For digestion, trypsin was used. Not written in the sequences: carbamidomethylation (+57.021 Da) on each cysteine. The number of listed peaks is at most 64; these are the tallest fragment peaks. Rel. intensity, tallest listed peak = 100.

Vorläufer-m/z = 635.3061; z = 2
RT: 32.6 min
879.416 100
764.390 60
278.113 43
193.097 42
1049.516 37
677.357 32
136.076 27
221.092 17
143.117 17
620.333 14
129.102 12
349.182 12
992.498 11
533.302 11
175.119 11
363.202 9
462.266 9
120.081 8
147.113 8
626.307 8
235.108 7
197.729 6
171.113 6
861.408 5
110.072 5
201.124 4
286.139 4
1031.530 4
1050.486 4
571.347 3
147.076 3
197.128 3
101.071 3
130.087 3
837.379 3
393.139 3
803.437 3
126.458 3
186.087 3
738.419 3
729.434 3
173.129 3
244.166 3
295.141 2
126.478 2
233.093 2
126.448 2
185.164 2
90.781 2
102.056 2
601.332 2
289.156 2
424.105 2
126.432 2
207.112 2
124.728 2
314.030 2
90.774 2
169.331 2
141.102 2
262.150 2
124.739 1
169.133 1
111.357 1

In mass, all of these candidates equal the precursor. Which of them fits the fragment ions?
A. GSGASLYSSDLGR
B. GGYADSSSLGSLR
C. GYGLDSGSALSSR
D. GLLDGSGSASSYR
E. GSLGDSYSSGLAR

Chosen: C (GYGLDSGSALSSR).

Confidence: almost certain, 99%
Peak assignments: 175.12 (y1) | 262.15 (y2) | 349.18 (y3) | 462.27 (y4) | 533.30 (y5) | 620.33 (y6) | 677.36 (y7) | 764.39 (y8) | 879.42 (y9) | 992.50 (y10) | 1049.52 (y11) | 221.09 (b2) | 278.11 (b3) | 861.41 (y9-H2O) | 193.10 (a2) | 626.31 (parent-H2O 2+) | 143.12 (int GL-CO) | 171.11 (int GL) | 173.13 (int LS-CO) | 201.12 (int LS) | 286.14 (int GLD) | 136.08 (imm(Y))